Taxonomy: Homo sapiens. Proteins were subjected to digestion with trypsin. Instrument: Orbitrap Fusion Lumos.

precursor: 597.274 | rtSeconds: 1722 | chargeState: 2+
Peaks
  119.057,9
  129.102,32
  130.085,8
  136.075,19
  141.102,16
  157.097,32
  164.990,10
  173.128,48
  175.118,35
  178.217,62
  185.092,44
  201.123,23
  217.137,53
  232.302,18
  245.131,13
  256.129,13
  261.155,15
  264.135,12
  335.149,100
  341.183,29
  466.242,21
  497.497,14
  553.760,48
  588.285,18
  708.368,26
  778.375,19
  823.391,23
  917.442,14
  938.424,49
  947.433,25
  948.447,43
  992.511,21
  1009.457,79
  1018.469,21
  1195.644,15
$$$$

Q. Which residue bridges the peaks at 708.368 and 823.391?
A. That is a gap of 115.023, so it matches aspartate (D) (residue mass 115.027).

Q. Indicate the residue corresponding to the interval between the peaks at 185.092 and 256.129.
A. Delta = 71.037; match: alanine (A) (residue mass 71.037).

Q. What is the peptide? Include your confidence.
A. SPADDELYQR (0.99)

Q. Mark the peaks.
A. 136.075 -> imm. Y; 157.097 -> a2; 175.118 -> y1; 185.092 -> b2; 256.129 -> b3; 466.242 -> y3; 553.760 -> y9^2; 708.368 -> y5; 823.391 -> y6; 938.424 -> y7; 1009.457 -> y8

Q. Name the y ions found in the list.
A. y1, y3, y5, y6, y7, y8 and y9.